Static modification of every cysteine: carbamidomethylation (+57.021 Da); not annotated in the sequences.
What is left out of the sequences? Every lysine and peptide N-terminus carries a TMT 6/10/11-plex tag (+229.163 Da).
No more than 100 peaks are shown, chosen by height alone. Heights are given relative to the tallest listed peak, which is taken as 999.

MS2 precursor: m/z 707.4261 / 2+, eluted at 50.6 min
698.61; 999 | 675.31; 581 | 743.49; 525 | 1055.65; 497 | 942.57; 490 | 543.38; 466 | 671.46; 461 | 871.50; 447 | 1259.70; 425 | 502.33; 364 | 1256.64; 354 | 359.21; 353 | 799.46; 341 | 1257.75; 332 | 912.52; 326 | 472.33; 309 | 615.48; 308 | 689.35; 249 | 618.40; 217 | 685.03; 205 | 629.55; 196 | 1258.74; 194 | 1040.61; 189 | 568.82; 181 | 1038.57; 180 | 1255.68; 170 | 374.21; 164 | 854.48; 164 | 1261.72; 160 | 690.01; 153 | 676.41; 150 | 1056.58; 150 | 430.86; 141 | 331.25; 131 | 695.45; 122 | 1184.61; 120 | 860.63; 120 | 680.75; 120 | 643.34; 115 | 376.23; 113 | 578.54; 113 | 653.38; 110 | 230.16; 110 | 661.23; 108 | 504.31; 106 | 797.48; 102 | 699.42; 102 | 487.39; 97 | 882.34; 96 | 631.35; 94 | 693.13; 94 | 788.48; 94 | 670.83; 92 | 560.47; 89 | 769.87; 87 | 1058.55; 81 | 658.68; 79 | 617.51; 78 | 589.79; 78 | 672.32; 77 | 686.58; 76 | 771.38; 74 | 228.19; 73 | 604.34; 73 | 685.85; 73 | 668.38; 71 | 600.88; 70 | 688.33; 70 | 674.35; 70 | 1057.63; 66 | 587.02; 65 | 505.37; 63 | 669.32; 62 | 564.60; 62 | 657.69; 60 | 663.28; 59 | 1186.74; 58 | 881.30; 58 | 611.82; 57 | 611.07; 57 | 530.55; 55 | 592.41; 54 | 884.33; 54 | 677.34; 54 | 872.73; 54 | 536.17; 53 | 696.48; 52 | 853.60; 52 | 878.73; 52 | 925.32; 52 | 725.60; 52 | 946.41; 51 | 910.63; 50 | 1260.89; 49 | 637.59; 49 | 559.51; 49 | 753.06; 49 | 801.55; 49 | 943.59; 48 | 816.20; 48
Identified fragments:
| m/z | ion |
|---|---|
| 331.25 | a1+ |
| 359.21 | b1+ |
| 376.23 | y1+ |
| 472.33 | b2+ |
| 543.38 | b3+ |
| 653.38 | y4-H2O+ |
| 671.46 | y4+ |
| 672.32 | y4+ iso1 |
| 698.61 | precursor-H2O++ |
| 725.60 | b5-H2O+ |
| 743.49 | b5+ |
| 853.60 | y6-H2O+ |
| 854.48 | y6-NH3+ |
| 871.50 | y6+ |
| 942.57 | y7+ |
| 943.59 | y7+ iso1 |
| 1038.57 | b8+ |
| 1055.65 | y8+ |
| 1056.58 | y8+ iso1 |
Peptide call: ELASLHGTK - 90%
Formula: C57[13C]8H110N14[15N]2O18 | Calculated mass: 1412.8393 Da | Matched intensity: 36% | Bond coverage: 5 of 8 | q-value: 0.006 | From protein: Carboxypeptidase B (CPB1, P15086)

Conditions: The sample originates from Homo sapiens. The sample: fraction: 5. The peptides come from proteins digested with trypsin. Note that the data were acquired on Orbitrap Fusion Lumos with CID fragmentation. Fragments were measured at unit resolution, so match them within 0.5 m/z.